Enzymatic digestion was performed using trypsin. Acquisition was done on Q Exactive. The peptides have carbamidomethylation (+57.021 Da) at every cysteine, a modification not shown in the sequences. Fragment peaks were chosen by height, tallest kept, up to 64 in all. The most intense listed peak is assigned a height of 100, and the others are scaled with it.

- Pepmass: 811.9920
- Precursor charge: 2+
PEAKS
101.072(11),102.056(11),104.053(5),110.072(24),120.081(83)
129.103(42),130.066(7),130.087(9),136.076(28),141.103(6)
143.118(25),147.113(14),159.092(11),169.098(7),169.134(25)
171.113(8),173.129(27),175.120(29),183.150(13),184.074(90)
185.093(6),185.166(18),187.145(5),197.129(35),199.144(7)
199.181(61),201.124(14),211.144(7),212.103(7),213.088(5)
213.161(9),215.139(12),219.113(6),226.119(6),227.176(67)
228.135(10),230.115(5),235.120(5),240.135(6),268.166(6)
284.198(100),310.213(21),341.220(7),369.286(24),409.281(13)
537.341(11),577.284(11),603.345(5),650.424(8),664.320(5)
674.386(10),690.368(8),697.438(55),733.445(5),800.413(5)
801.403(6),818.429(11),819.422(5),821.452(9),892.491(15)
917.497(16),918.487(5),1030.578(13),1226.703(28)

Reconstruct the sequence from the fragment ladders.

The precursor ion at m/z 811.9920 carries charge 2+, so its neutral mass is 1621.969 Da.

y ions in order from the C-terminus, measured from water plus a proton (19.018):
y1 147.113: +128.095 = K
y 577.284: +430.171 = residues left unassigned
y 690.368: +113.084 = L/I
y 818.429: +128.061 = Q
y 917.497: +99.068 = V
y 1030.578: +113.081 = L/I
y 1226.703: +196.125 = possibly P + V
Gap from the last y ion to MH+: 396.27 = residues left unassigned

In the b series, reading runs from the N-terminus and begins at a proton (1.007):
b2 227.176: +226.169 = a mass that would fit L/I + L/I
b3 284.198: +57.022 = G

Across the two ladders, b 284.198 to the complement of y 1226.703: 113.08 = L/I

Sequence with mass gaps: [gap 226.169]GL[gap 196.125]LVQL[gap 430.171]K. L stands for leucine or isoleucine, which have the same mass.

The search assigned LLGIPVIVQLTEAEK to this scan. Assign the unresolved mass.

226.169: LL, 226.168 by calculation
196.125: PV, 196.121 by calculation
430.171: TEAE, 430.170 by calculation
Its calculated mass is 1621.965 Da, and the precursor gives 1621.969.

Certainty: high
Assigned peaks: y1 at 147.11, y5 at 577.28, y6 at 690.37, y7 at 818.43, y8 at 917.50, y9 at 1030.58, y11 at 1226.70, b2 at 227.18, b3 at 284.20, y1-H2O at 129.10, y1-NH3 at 130.09, y7-H2O at 800.41, y7-NH3 at 801.40, a2 at 199.18, internal GIP at 268.17, internal IPV at 310.21, internal IVQ at 341.22, internal PVIV at 409.28, internal PVIVQ at 537.34, internal PVIVQL at 650.42, Q immonium at 101.07, E immonium at 102.06